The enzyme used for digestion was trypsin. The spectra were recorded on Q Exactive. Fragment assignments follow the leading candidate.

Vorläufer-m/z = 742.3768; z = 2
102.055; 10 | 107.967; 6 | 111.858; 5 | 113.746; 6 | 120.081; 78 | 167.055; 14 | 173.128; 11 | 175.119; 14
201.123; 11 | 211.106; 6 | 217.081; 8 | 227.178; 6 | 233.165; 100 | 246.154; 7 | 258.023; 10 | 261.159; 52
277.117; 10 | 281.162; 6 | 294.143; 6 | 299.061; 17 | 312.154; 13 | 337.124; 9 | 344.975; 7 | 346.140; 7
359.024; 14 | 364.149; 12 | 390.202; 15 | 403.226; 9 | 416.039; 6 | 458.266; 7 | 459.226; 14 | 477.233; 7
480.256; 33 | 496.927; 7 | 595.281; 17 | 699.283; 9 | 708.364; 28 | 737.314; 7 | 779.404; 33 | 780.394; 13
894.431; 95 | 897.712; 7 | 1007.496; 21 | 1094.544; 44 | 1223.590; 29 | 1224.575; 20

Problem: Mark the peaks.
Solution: 102.055 imm E, 120.081 imm F, 173.128 internal-SL-CO, 175.119 y1, 201.123 internal-SL, 217.081 internal-ES, 233.165 a2, 246.154 y2, 261.159 b2, 277.117 internal-FE, 346.140 internal-FES-H2O, 364.149 internal-FES, 390.202 b3, 459.226 b4-H2O, 477.233 b4, 480.256 y4, 595.281 y5, 708.364 y6, 779.404 y7, 894.431 y8, 1094.544 y10, 1223.590 y11

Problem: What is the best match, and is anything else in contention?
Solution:
1) LFESLN[+0.9840]ALDYAAR - 98%

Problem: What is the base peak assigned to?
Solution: Assignment for m/z 233.165: a2, i.e. the first 2 residues (LF), charge 1+, minus CO.

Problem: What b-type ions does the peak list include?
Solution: b2, b3 and b4.